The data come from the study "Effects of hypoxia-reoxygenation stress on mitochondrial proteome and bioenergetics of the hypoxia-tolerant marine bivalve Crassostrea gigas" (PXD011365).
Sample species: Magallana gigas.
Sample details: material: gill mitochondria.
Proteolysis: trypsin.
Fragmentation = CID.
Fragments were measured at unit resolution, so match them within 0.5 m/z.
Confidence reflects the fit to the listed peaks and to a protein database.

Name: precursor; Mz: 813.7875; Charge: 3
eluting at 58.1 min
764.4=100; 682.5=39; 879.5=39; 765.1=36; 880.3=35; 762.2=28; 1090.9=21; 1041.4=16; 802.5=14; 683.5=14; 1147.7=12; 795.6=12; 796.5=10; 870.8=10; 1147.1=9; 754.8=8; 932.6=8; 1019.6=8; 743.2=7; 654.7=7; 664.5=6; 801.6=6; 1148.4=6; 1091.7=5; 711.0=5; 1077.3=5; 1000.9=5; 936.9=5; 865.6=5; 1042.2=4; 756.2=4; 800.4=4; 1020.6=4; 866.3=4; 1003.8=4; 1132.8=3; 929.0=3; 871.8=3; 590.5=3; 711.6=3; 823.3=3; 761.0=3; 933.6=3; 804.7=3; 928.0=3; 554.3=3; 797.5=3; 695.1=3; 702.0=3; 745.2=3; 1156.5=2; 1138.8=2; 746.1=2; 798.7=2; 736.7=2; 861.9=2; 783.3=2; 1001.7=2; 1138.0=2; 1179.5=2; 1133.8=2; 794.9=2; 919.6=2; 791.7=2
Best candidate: GVGPEKDHVFLQLSHLPPEVLK - 99%
Elemental formula: C113H179N29O31
Intensity explained: 47%
Matched peaks: 664.5 y6-H2O+, 682.5 y6+, 683.5 y6+ M+1, 754.8 b14++, 761.0 y13++, 762.2 y20+++, 765.1 b21+++, 795.6 y7+, 802.5 b8-H2O+, 879.5 b16++ or y15++, 932.6 y8+, 933.6 y8+ M+1, 1019.6 y9+, 1020.6 y9+ M+1, 1041.4 b19++, 1090.9 b20++, 1132.8 y10+, 1133.8 y10+ M+1, 1147.1 b21++